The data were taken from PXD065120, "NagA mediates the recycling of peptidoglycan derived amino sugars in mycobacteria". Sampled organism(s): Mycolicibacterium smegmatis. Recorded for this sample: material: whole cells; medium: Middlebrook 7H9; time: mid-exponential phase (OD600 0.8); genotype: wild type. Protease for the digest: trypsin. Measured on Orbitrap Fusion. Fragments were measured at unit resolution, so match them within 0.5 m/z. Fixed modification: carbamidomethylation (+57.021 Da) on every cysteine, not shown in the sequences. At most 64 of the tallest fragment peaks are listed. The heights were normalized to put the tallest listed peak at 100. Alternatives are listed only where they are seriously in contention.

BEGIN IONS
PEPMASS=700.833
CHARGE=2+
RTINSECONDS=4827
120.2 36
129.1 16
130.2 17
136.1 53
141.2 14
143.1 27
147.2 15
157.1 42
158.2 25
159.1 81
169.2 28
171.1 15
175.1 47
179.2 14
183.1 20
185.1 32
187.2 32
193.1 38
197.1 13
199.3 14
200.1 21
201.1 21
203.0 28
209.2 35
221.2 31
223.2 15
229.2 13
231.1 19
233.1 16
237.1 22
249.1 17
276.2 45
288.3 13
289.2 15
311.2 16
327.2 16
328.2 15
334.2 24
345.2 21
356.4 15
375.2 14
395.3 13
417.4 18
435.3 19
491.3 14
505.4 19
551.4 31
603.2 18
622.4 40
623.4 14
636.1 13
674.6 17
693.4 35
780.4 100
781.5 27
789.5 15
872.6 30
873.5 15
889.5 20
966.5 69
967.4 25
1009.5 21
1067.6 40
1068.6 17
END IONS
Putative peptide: DAFTWSAAGVGYR
Confidence: secure
Alternative assignments: none in contention
Modifications: none
Elemental formula: C64H89N17O19
Theoretical neutral mass: 1399.6521 Da
Explained intensity: 44%
Bond coverage: 9 of 12
Neutral mass: 1399.651 Da
Order not shown by the fragments: D1-A2, G9-V10, G11-Y12
Fragment matches: 175.1 -> y1+, 395.3 -> y3+, 551.4 -> y5+, 622.4 -> y6+, 693.4 -> y7+, 780.4 -> y8+, 966.5 -> y9+, 1067.6 -> y10+, 187.2 -> b2+, 334.2 -> b3+, 435.3 -> b4+, 157.1 -> y1-H2O+, 169.2 -> b2-H2O+, 603.2 -> b5-H2O+, 889.5 -> b9-H2O+, 120.2 -> immonium F, 136.1 -> immonium Y, 623.4 -> y6+ M+1, 781.5 -> y8+ M+1, 967.4 -> y9+ M+1, 1068.6 -> y10+ M+1